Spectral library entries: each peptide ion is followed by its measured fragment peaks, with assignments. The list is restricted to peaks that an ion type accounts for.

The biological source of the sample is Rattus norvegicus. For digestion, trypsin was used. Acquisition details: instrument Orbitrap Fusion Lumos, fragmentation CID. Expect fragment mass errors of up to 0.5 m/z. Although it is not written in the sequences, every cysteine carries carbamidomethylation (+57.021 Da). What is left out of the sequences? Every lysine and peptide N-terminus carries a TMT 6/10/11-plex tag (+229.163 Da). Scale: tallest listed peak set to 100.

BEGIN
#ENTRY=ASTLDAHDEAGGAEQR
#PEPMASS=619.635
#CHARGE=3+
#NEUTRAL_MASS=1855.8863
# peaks
303.17:14 "y2"
432.34:4 "y3"
463.40:12 "b7++"
520.96:37 "b8++"
535.42:19 "y10++"
560.18:8 "y5"
570.88:100 "y11++"
585.29:37 "b9++"
613.70:21 "precursor-H2O+++"
649.29:10 "b11++"
677.87:4 "b12++"
688.24:27 "y7"
713.41:9 "b13++"
717.38:78 "b5"
718.34:13 "b5 isotope"
777.99:28 "b14++"
788.47:31 "b6"
789.43:5 "b6 isotope"
817.30:21 "y8"
932.40:39 "y9"
933.39:6 "y9 isotope"
END
Conf.: firm

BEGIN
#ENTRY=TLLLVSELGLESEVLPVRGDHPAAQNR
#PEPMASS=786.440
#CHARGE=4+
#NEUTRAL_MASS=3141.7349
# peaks
557.48:14 "b3"
659.58:35 "y12++"
670.47:24 "b4"
715.76:90 "y13++"
765.42:100 "y14++"
873.33:41 "y16++"
938.15:51 "y17++"
985.72:24 "b7"
1023.28:92 "y19++"
1079.85:18 "y20++"
1098.59:12 "b8"
1155.83:14 "b9"
END
Conf.: firm

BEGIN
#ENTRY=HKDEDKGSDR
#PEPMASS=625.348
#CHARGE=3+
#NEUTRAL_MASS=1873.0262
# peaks
396.28:36 "y5++"
420.40:15 "b3++"
453.83:8 "y6++"
509.30:11 "y7-H2O++"
518.41:38 "y7++"
542.42:14 "b5++"
575.94:3 "y8++"
619.40:80 "precursor-H2O+++"
754.46:4 "y9++"
791.47:8 "y5"
792.63:3 "y5 isotope"
839.53:26 "b3"
840.57:7 "b3 isotope"
850.40:100 "b9++"
968.48:3 "b4"
1035.52:3 "y7"
1083.64:14 "b5"
1084.60:3 "b5 isotope"
END
Conf.: firm